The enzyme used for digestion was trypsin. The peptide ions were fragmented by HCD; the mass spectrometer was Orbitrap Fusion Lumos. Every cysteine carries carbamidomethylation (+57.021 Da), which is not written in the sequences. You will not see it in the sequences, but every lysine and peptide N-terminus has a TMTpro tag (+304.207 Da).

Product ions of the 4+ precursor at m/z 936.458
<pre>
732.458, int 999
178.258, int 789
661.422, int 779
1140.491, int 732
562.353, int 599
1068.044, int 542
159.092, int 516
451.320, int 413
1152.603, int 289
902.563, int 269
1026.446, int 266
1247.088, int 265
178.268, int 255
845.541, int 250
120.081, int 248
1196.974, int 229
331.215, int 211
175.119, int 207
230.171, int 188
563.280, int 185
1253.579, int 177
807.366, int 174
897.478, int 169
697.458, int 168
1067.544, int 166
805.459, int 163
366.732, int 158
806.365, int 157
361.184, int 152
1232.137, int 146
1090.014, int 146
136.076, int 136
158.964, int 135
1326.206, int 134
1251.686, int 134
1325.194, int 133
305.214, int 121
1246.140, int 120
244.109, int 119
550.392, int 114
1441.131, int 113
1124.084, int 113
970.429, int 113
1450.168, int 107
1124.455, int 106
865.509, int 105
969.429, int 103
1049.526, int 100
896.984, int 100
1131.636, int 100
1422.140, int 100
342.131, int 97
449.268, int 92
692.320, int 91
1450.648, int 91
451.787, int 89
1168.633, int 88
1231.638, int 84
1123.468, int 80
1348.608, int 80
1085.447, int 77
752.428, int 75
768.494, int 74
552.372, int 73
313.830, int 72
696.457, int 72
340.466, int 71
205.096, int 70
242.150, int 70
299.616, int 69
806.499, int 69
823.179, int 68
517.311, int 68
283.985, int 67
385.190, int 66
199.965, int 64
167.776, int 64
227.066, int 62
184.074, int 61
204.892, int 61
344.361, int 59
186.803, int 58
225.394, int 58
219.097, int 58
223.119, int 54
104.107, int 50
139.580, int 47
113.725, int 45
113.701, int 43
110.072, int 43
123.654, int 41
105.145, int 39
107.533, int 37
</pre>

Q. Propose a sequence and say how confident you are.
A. GSLVALGFSDGQEARPEDIGWLNGYNETTGER, 0.90

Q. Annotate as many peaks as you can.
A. 732.458 b5 | 661.422 b4 | 1140.491 y10 | 562.353 b3 | 159.092 immonium W | 1152.603 b20(2+) | 902.563 b7 | 1026.446 y9 | 845.541 b6 | 120.081 immonium F | 175.119 y1 | 563.280 y5 | 1253.579 y11 | 897.478 b15(2+) iso1 | 1067.544 b18(2+) | 806.365 y7 | 361.184 y3 | 136.076 immonium Y | 1251.686 b10 | 305.214 cleaved tag | 244.109 int(GW) | 1441.131 y26-NH3(2+) | 1124.084 b19(2+) | 970.429 y8 iso1 | 969.429 y8 | 896.984 b15(2+) | 342.131 int(PED) | 449.268 b2 | 692.320 y6 | 1123.468 y10-NH3 | 205.096 int(GF) | 242.150 int(ALG)

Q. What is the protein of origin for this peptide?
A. Phosphatidylinositol 3-kinase regulatory subunit alpha (Pik3r1, P26450), residues 35 to 66.